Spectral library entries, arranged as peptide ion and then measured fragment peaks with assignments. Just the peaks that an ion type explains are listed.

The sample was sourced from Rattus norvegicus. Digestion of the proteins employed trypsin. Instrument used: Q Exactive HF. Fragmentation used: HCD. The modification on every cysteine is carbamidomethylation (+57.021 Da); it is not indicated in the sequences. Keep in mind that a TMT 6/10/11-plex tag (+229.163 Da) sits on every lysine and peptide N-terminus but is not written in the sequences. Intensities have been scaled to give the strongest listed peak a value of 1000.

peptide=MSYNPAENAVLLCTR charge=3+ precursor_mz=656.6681
1. 102.056, 57 Imm-E
2. 136.076, 74 Imm-Y
3. 158.093, 48 y1-NH3
4. 175.119, 203 y1
5. 230.171, 415 cleaved tag
6. 298.141, 111 int. PAE
7. 361.214, 46 b1
8. 412.185, 71 int. NPAE
9. 419.174, 51 y3-NH3
10. 436.198, 114 y3
11. 448.244, 80 b2
12. 549.282, 203 y4
13. 611.306, 126 b3
14. 662.368, 362 y5
15. 725.350, 1000 b4
16. 761.437, 324 y6
17. 832.469, 88 y7
18. 893.441, 112 b6
19. 946.511, 177 y8
20. 1022.486, 65 b7
21. 1075.560, 152 y9
How sure: 99%

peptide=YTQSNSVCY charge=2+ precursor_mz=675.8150
1. 133.043, 667 Imm-C(cam)
2. 136.076, 215 Imm-Y
3. 182.082, 165 y1
4. 230.171, 457 cleaved tag
5. 324.102, 374 y2-H2O
6. 342.113, 1000 y2
7. 393.234, 122 b1
8. 494.283, 138 b2
9. 622.341, 305 b3
10. 709.374, 169 b4
11. 823.418, 320 b5
12. 882.453, 183 a6
13. 892.439, 434 b6-H2O
14. 910.449, 836 b6
15. 981.521, 239 a7
16. 991.506, 156 b7-H2O
17. 1009.520, 439 b7
How sure: 99%

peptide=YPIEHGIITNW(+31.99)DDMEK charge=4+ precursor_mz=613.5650
1. 104.053, 243 Imm-M
2. 110.072, 183 Imm-H
3. 136.076, 115 Imm-Y
4. 230.171, 392 cleaved tag
5. 244.156, 70 y2-H2O(2+)
6. 376.276, 1000 y1
7. 393.235, 108 b1
8. 487.308, 148 y2-H2O
9. 505.319, 942 y2
10. 576.835, 441 b8(2+)
11. 585.366, 93 b3-H2O
12. 618.352, 196 y3-H2O
13. 627.360, 111 b9(2+)
14. 636.354, 236 y3
15. 684.383, 278 b10(2+)
16. 732.418, 156 b4
17. 751.389, 156 y4
18. 866.414, 70 y5
19. 899.920, 52 b13-NH3(2+)
20. 908.443, 170 b13(2+)
How sure: 90%